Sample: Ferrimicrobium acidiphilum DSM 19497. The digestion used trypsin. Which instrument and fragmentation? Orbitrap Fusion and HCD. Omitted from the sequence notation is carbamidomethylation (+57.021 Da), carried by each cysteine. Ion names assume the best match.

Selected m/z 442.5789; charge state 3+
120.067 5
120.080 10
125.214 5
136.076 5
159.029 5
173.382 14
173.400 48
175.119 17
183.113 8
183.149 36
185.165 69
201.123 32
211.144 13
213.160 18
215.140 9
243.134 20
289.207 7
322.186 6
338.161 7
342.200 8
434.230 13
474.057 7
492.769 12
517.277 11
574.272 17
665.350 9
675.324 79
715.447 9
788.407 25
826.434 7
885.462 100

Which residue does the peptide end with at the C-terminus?
R, that is, arginine.

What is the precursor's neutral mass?
Result 1324.715 Da; calc: (m/z − 1.00728) × 3.

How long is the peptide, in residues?
It contains 11 residues.

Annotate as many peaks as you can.
175.119	y1
574.272	y4
675.324	y5
338.161	y5 2+
788.407	y6
885.462	y7
492.769	y8 2+
213.160	b2
342.200	b3
434.230	y7-H2O 2+
185.165	a2
183.149	internal-PI-CO
211.144	internal-PI
215.140	internal-IT
243.134	internal-IE
120.080	F immonium

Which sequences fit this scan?
VIEVPITFHDR 99%